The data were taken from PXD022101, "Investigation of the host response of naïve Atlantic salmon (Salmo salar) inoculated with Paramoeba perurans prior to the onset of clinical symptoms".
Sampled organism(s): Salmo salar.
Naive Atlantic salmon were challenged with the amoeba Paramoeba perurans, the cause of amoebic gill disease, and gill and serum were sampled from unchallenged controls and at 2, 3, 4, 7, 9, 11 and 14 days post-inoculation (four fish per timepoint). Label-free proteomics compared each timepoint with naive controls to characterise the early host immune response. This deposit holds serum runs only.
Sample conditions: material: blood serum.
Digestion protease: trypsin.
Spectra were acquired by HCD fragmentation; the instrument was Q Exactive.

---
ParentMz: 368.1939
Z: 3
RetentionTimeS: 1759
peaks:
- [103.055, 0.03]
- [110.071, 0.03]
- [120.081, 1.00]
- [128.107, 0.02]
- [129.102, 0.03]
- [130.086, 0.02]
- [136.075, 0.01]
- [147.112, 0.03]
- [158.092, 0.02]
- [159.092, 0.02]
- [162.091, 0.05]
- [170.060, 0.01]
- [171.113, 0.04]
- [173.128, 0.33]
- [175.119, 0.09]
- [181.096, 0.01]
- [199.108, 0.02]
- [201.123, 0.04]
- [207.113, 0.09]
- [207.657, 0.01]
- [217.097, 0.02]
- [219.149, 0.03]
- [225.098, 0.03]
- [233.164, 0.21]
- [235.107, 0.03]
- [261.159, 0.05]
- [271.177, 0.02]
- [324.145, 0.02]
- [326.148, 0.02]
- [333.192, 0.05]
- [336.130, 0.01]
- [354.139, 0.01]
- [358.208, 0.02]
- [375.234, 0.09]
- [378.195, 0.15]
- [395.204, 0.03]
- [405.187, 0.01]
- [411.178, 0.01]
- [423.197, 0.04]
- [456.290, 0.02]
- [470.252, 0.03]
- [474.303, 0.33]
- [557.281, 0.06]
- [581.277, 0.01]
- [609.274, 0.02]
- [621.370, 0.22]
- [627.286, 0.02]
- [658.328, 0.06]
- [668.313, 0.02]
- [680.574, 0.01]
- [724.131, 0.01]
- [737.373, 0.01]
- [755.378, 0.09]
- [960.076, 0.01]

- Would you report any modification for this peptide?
  No reportable modification.

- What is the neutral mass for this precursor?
  Mass (neutral) 1101.560 Da, computed as (m/z − 1.00728) × 3.

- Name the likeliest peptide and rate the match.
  {"FSIPTSHWK": "almost certain"}

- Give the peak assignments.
  110.071 immonium H | 120.081 immonium F | 129.102 y1-H2O | 130.086 y1-NH3 | 147.112 y1 | 159.092 immonium W | 171.113 int(PT-CO) | 173.128 int(SI-CO) | 181.096 int(PT-H2O) | 199.108 int(PT) | 201.123 int(SI) | 207.113 a2 | 217.097 b2-H2O | 225.098 int(SH) | 235.107 b2 | 324.145 int(HW) | 326.148 int(TSH) | 333.192 y2 | 378.195 y6^2 | 411.178 int(SHW) | 423.197 int(PTSH) | 470.252 y3 | 557.281 y4 | 609.274 int(PTSHW) | 658.328 y5 | 737.373 y6-H2O | 755.378 y6

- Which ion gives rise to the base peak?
  What appears at m/z 120.081 is immonium F, namely the immonium ion of phenylalanine.

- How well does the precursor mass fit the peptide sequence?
  The error is -0.8 ppm relative to the theoretical m/z of 368.1942.

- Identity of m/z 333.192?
  m/z 333.192 is identified as y2, representing the last 2 residues (WK), charge 1+.